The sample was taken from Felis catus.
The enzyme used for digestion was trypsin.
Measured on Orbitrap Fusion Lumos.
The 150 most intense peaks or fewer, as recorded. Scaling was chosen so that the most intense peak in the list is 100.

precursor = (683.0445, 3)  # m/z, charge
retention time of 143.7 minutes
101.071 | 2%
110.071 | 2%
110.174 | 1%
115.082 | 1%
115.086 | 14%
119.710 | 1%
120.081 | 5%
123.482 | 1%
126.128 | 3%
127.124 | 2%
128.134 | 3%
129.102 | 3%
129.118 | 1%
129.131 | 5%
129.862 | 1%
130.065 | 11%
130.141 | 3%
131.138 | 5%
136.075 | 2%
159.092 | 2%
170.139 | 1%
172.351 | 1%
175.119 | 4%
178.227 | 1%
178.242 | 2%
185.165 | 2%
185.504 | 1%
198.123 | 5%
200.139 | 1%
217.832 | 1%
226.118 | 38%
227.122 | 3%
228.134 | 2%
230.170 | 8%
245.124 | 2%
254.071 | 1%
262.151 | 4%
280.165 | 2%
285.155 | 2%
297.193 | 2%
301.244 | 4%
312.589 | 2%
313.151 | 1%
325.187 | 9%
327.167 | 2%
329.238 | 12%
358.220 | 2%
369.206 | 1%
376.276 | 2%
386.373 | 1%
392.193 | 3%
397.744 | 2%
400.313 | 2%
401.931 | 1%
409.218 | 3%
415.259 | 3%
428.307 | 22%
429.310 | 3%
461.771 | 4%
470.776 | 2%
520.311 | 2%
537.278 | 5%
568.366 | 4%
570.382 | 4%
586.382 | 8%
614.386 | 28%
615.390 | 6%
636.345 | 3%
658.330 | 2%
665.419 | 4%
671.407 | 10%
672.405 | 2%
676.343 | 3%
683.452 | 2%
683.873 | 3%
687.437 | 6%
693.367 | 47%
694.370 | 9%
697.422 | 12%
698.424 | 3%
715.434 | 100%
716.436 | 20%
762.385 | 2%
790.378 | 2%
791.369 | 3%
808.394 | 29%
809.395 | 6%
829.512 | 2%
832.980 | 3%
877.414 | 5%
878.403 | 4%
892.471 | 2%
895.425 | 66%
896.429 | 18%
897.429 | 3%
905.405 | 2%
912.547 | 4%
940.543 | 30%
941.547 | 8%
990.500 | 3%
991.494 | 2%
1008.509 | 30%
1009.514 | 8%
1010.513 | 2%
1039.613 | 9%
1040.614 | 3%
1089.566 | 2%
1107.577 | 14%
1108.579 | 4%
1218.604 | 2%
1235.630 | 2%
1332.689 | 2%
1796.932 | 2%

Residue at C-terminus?
It is arginine (R).

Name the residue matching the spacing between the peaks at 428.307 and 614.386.
The distance between the peaks is 186.079, which fits the residue mass of tryptophan (W), 186.079.

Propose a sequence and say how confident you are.
[TMT6plex]-VVWTPQVLSN[Deamidated]GVQFSR - 0.99

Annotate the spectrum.
m/z 101.071: Imm-Q
m/z 120.081: Imm-F
m/z 126.128: reporter ion
m/z 127.124: reporter ion
m/z 128.134: reporter ion
m/z 129.131: reporter ion
m/z 130.141: reporter ion
m/z 131.138: reporter ion
m/z 159.092: Imm-W
m/z 175.119: y1
m/z 198.123: int. PQ-CO
m/z 200.139: int. QV-CO
m/z 226.118: int. PQ
m/z 227.122: int. PQ+i
m/z 228.134: int. QV
m/z 230.170: cleaved tag
m/z 245.124: y2-NH3
m/z 262.151: y2
m/z 285.155: int. GVQ
m/z 301.244: a1
m/z 325.187: int. PQV
m/z 327.167: int. TPQ
m/z 329.238: b1
m/z 392.193: y3-NH3
m/z 400.313: a2
m/z 409.218: y3
m/z 428.307: b2
m/z 429.310: b2+i
m/z 537.278: y4
m/z 614.386: b3
m/z 615.390: b3+i
m/z 636.345: y5
m/z 658.330: y12-NH3²⁺
m/z 676.343: y6-NH3
m/z 687.437: a4
m/z 693.367: y6
m/z 694.370: y6+i
m/z 697.422: b4-H2O
m/z 698.424: b4-H2O+i
m/z 715.434: b4
m/z 716.436: b4+i
m/z 790.378: y7-H2O
m/z 791.369: y7-NH3
m/z 808.394: y7
m/z 809.395: y7+i
m/z 877.414: y8-H2O
m/z 878.403: y8-NH3
m/z 895.425: y8
m/z 896.429: y8+i
m/z 897.429: y8+2i
m/z 912.547: a6
m/z 940.543: b6
m/z 941.547: b6+i
m/z 990.500: y9-H2O
m/z 1008.509: y9
m/z 1009.514: y9+i
m/z 1010.513: y9+2i
m/z 1039.613: b7
m/z 1040.614: b7+i
m/z 1089.566: y10-H2O
m/z 1107.577: y10
m/z 1108.579: y10+i
m/z 1218.604: y11-NH3
m/z 1235.630: y11
m/z 1332.689: y12

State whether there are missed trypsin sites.
Zero missed sites.

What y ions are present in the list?
y1, y2, y3, y4, y5, y6, y7, y8, y9, y10, y11 and y12.